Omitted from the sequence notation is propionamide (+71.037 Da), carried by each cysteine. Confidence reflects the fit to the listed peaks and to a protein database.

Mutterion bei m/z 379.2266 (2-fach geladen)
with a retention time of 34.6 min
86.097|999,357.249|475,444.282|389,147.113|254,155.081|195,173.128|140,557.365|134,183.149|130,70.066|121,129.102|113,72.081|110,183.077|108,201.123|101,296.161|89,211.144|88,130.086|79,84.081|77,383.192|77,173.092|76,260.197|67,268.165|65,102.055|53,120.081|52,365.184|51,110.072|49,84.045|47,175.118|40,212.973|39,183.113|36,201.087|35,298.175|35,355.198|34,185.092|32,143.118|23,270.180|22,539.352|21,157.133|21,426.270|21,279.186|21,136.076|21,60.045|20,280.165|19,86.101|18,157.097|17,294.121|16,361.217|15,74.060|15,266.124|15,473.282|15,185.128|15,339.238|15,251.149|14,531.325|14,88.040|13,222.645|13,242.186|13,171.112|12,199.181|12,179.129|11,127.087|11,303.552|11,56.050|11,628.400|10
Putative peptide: EALSPIK, probability 80% / EAISPLK, probability 15%
Matched peaks for the first candidate: 147.113 -> y1+ | 260.197 -> y2+ | 357.249 -> y3+ | 444.282 -> y4+ | 222.645 -> y4++ | 557.365 -> y5+ | 279.186 -> y5++ | 628.400 -> y6+ | 201.087 -> b2+ | 129.102 -> y1-H2O+ | 130.086 -> y1-NH3+ | 242.186 -> y2-H2O+ | 339.238 -> y3-H2O+ | 426.270 -> y4-H2O+ | 539.352 -> y5-H2O+ | 270.180 -> y5-H2O++ | 183.077 -> b2-H2O+ | 296.161 -> b3-H2O+ | 383.192 -> b4-H2O+ | 102.055 -> a1+ | 173.092 -> a2+ | 157.097 -> internal SP-CO | 157.133 -> internal AL-CO | 173.128 -> internal LS-CO | 183.113 -> internal LS-H2O | 183.149 -> internal PI-CO | 185.092 -> internal SP | 185.128 -> internal AL | 201.123 -> internal LS | 211.144 -> internal PI | 280.165 -> internal LSP-H2O | 298.175 -> internal LSP | 60.045 -> imm. S | 70.066 -> imm. P | 84.045 -> imm. E-H2O | 84.081 -> imm. K-NH3 | 86.097 -> imm. L/I

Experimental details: Biological source: Bos taurus. Experimental condition: strain: German Holstein; material: kidney cortex and medulla; medium: total mixed ration, 15% crude protein. The protein sample was treated with trypsin for digestion. The data come from Q Exactive HF.